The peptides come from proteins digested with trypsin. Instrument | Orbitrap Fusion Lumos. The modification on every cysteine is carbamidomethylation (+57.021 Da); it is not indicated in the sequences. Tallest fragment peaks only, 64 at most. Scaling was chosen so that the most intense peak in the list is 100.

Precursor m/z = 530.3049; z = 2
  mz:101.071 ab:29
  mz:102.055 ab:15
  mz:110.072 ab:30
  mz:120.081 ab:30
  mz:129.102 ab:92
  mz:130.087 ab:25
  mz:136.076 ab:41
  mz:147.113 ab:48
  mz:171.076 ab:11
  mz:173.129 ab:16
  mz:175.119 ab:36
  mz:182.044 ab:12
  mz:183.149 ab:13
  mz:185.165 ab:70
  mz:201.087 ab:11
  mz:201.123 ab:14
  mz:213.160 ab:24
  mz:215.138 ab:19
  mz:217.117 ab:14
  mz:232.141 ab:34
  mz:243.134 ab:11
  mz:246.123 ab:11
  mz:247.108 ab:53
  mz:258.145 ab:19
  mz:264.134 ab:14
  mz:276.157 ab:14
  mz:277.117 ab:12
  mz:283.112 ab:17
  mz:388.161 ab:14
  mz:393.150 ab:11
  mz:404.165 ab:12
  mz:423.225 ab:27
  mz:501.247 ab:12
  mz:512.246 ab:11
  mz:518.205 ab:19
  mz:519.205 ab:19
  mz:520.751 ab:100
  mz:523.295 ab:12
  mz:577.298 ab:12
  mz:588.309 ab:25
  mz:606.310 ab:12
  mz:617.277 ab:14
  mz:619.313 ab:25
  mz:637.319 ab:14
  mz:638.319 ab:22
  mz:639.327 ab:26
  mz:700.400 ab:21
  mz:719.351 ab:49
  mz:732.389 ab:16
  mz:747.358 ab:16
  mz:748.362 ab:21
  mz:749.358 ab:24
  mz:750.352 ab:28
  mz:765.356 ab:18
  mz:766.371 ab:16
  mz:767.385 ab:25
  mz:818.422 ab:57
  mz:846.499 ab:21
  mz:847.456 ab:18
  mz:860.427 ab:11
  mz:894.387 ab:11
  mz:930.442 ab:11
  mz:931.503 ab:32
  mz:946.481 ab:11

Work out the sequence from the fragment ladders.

The neutral mass calculated from the precursor m/z 530.3049 and charge 2+ is 1058.595 Da.

y series, C-terminal residue first, counted from water plus a proton (19.018):
y1 175.119: +156.101 = R
y2 232.141: +57.022 = G
y 588.309: +356.168 = a stretch of undetermined residues
y 719.351: +131.042 = M
y 818.422: +99.071 = V
y 931.503: +113.081 = L/I
From: last y ion; to: whole peptide (MH+); difference: 128.10 = K

Putting the steps together: KLVM<356.168>GR. This is not a full sequence. Mass does not tell L from I, so L stands for either.

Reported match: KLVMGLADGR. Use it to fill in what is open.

The gap of 356.168 is GLAD, calculated 356.170.
Calculated mass 1058.591 Da; observed 1058.595 Da.

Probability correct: 99%
Peak identities:
175.119: y1
232.141: y2
588.309: y6
719.351: y7
818.422: y8
931.503: y9